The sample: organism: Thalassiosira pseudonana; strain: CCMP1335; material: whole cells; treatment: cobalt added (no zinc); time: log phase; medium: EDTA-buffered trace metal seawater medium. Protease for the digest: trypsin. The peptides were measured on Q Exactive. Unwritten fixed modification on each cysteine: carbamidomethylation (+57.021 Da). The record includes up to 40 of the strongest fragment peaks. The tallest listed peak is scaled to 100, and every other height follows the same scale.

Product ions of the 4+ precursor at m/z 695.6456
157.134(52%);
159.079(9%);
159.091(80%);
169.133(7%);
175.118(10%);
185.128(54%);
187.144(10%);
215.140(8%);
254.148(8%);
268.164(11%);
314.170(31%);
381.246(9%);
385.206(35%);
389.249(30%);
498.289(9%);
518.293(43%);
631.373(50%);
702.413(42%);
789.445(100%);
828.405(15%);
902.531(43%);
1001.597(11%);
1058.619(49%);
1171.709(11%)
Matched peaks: 175.118 y1 +R | 389.249 y3 +TL | 518.293 y4 +E | 631.373 y5 +L | 702.413 y6 +A | 789.445 y7 +S | 902.531 y8 +I | 1001.597 y9 +V | 1058.619 y10 +G | 1171.709 y11 +L | 185.128 b2 +AL | 314.170 b3 +E | 385.206 b4 +A | 498.289 b5 +I | 828.405 b8 +NTD | 157.134 a2 | 187.144 internal LT-CO | 215.140 internal LT | 159.091 imm. W
Rank 1: ALEAINTDPVWLALTLGVISALETLR (very high, 99%)
PTMs: none
Theoretical neutral mass: 2778.5531 Da
Share of listed intensity explained: 94%
Bond coverage: 15 of 25
Source protein: Fucoxanthin chlorophyll a/c protein-LI818 clade (Lhcx6_1, B5YLU3)
Residues: 103-128
Neutral mass: 2778.553 Da
Order not shown by the fragments: A1-L2, N6-D8, P9-T15, T24-L25